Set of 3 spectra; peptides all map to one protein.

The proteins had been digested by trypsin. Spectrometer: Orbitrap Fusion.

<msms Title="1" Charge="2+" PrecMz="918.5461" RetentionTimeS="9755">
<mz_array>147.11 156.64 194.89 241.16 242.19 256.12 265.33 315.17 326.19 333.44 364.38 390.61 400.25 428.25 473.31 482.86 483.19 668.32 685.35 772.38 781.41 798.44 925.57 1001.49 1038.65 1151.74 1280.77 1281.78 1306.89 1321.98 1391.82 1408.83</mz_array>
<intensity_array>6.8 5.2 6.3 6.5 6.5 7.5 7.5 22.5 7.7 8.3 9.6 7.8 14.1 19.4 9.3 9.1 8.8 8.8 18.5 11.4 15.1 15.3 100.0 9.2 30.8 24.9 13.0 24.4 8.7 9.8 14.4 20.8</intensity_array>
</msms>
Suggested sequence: ISNIQELLPLLEQVVK (firm)
Fragment annotation:
| m/z | ion |
|---|---|
| 147.11 | y1+ |
| 473.31 | y4+ |
| 925.57 | y8+ |
| 1038.65 | y9+ |
| 1151.74 | y10+ |
| 1408.83 | y12+ |
| 315.17 | b3+ |
| 428.25 | b4+ |
| 685.35 | b6+ |
| 798.44 | b7+ |
| 1391.82 | y12-NH3+ |
| 781.41 | b7-NH3+ |
| 400.25 | a4+ |

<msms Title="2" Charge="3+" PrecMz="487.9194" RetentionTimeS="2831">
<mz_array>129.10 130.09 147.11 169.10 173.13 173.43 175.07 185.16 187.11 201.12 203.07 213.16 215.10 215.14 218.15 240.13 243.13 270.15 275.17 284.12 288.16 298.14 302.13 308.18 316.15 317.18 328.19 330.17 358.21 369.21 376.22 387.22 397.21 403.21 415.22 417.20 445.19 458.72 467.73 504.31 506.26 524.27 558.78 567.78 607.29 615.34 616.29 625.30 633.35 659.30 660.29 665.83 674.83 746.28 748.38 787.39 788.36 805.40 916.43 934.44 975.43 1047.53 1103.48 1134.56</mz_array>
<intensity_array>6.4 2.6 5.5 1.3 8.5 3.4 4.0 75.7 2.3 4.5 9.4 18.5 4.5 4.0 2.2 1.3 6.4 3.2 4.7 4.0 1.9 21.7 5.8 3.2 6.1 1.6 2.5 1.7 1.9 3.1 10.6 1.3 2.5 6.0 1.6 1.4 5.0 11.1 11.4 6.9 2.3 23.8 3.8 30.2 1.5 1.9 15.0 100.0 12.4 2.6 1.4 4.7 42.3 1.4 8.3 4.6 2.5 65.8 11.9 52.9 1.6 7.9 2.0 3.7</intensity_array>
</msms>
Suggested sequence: IVDSLEGDEKTGAK (firm)
Fragment annotation:
| m/z | ion |
|---|---|
| 147.11 | y1+ |
| 218.15 | y2+ |
| 275.17 | y3+ |
| 376.22 | y4+ |
| 504.31 | y5+ |
| 633.35 | y6+ |
| 317.18 | y6++ |
| 748.38 | y7+ |
| 805.40 | y8+ |
| 403.21 | y8++ |
| 934.44 | y9+ |
| 467.73 | y9++ |
| 1047.53 | y10+ |
| 524.27 | y10++ |
| 1134.56 | y11+ |
| 567.78 | y11++ |
| 625.30 | y12++ |
| 674.83 | y13++ |
| 213.16 | b2+ |
| 328.19 | b3+ |
| 415.22 | b4+ |
| 129.10 | y1-H2O+ |
| 130.09 | y1-NH3+ |
| 201.12 | y2-NH3+ |
| 358.21 | y4-H2O+ |
| 615.34 | y6-H2O+ |
| 308.18 | y6-H2O++ |
| 787.39 | y8-H2O+ |
| 916.43 | y9-H2O+ |
| 458.72 | y9-H2O++ |
| 558.78 | y11-H2O++ |
| 616.29 | y12-H2O++ |
| 665.83 | y13-H2O++ |
| 397.21 | b4-H2O+ |
| 185.16 | a2+ |
| 387.22 | a4+ |
| 175.07 | int(DS-CO) |
| 187.11 | int(VD-CO) |
| 203.07 | int(DS) |
| 215.10 | int(VD) |
| 215.14 | int(LE-CO) |
| 243.13 | int(LE) |
| 284.12 | int(VDS-H2O) |
| 298.14 | int(DSL-H2O) |
| 302.13 | int(VDS) |
| 316.15 | int(DSL) |
| 330.17 | int(SLE) |
| 445.19 | int(DSLE) |

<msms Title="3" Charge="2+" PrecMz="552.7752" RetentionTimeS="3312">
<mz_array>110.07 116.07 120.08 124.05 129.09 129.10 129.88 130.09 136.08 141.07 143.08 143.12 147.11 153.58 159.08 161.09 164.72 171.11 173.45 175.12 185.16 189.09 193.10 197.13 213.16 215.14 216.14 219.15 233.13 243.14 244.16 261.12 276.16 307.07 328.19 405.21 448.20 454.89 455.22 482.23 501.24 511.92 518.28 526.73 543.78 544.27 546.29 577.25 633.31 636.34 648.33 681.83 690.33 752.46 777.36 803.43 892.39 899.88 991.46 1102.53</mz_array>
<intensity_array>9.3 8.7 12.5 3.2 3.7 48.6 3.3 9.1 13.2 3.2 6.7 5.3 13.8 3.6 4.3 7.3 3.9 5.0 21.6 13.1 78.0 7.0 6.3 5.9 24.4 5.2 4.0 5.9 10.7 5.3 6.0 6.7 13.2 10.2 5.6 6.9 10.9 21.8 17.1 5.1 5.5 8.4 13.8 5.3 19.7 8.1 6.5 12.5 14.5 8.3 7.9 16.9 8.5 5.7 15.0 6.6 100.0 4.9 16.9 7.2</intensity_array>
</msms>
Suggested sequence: IVDSLEGDEK (firm)
Fragment annotation:
| m/z | ion |
|---|---|
| 147.11 | y1+ |
| 276.16 | y2+ |
| 448.20 | y4+ |
| 577.25 | y5+ |
| 690.33 | y6+ |
| 777.36 | y7+ |
| 892.39 | y8+ |
| 991.46 | y9+ |
| 213.16 | b2+ |
| 328.19 | b3+ |
| 129.10 | y1-H2O+ |
| 130.09 | y1-NH3+ |
| 185.16 | a2+ |
| 215.14 | int(LE-CO) |
| 243.14 | int(LE) |

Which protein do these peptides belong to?
Chaperonin GroEL (groL, A0ABV1DBK4, Enterocloster hominis).

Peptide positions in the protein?
ISNIQELLPLLEQVVK (225-240), IVDSLEGDEK (427-436), IVDSLEGDEKTGAK (427-440).

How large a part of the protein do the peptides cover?
6%, that is 30 of 540 residues.